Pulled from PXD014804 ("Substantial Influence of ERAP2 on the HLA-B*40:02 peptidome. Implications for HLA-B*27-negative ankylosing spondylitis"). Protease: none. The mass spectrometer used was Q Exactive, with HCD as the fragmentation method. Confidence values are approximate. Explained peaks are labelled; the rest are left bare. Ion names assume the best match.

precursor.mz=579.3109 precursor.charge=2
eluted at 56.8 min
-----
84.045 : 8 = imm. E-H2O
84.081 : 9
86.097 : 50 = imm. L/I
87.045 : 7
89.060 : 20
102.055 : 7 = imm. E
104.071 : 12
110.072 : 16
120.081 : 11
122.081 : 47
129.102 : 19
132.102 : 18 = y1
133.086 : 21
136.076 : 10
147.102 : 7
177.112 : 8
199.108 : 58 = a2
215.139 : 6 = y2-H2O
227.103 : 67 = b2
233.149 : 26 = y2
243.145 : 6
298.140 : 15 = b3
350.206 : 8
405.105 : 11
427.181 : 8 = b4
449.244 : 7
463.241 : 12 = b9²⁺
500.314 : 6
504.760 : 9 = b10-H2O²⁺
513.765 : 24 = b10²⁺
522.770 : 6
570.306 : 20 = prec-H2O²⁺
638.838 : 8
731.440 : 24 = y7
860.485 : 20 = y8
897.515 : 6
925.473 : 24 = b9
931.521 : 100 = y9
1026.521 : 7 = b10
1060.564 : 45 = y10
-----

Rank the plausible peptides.
* PEAETRAGLTL | 0.99

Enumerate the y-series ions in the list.
y1, y2, y7, y8, y9 and y10.

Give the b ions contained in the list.
b2, b3, b4, b9 and b10.

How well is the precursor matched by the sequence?
Expected m/z 579.3117; deviation -1.3 ppm.

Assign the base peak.
What appears at m/z 931.521 is y9, namely the last 9 residues (AETRAGLTL), charge 1+.